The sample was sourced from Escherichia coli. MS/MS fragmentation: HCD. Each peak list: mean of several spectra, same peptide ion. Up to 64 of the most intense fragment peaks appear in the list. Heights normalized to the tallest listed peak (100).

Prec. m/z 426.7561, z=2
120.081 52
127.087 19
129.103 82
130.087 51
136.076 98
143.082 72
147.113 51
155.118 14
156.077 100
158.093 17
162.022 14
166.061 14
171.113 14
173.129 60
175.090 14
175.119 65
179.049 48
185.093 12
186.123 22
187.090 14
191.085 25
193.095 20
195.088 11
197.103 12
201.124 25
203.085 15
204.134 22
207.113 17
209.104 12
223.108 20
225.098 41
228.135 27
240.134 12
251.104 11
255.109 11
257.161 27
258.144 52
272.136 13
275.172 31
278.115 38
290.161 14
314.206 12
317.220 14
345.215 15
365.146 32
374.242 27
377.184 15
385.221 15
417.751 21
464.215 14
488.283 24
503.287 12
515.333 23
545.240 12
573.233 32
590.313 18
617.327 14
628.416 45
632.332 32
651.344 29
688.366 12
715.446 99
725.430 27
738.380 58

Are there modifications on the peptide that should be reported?
The answer is no.

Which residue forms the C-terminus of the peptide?
It is arginine (R).

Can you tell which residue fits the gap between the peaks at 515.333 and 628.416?
That is a gap of 113.083, so it matches leucine or isoleucine (L/I) (residue mass 113.084).

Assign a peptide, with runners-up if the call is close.
HSLILNR - very strong, 99%

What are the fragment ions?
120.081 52 ?
127.087 19 ?
129.103 82 ?
130.087 51 ?
136.076 98 ?
143.082 72 ?
147.113 51 ?
155.118 14 ?
156.077 100 ?
158.093 17 y1-NH3
162.022 14 ?
166.061 14 ?
171.113 14 ?
173.129 60 ?
175.090 14 ?
175.119 65 y1
179.049 48 ?
185.093 12 ?
186.123 22 ?
187.090 14 ?
191.085 25 ?
193.095 20 ?
195.088 11 ?
197.103 12 a2
201.124 25 ?
203.085 15 ?
204.134 22 ?
207.113 17 ?
209.104 12 ?
223.108 20 ?
225.098 41 b2
228.135 27 ?
240.134 12 ?
251.104 11 ?
255.109 11 ?
257.161 27 ?
258.144 52 ?
272.136 13 y2-NH3
275.172 31 ?
278.115 38 ?
290.161 14 ?
314.206 12 ?
317.220 14 ?
345.215 15 ?
365.146 32 ?
374.242 27 ?
377.184 15 ?
385.221 15 y3-NH3
417.751 21 precursor-H2O(2+)
464.215 14 ?
488.283 24 ?
503.287 12 ?
515.333 23 y4
545.240 12 ?
573.233 32 ?
590.313 18 ?
617.327 14 ?
628.416 45 y5
632.332 32 ?
651.344 29 ?
688.366 12 ?
715.446 99 y6
725.430 27 ?
738.380 58 ?

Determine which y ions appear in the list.
y1, y4, y5 and y6.

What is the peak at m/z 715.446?
The peak at m/z 715.446 is y6: the last 6 residues (SLILNR), charge 1+.

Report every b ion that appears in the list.
b2.

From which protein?
Epoxyqueuosine reductase (queG, P39288), residues 160 to 166.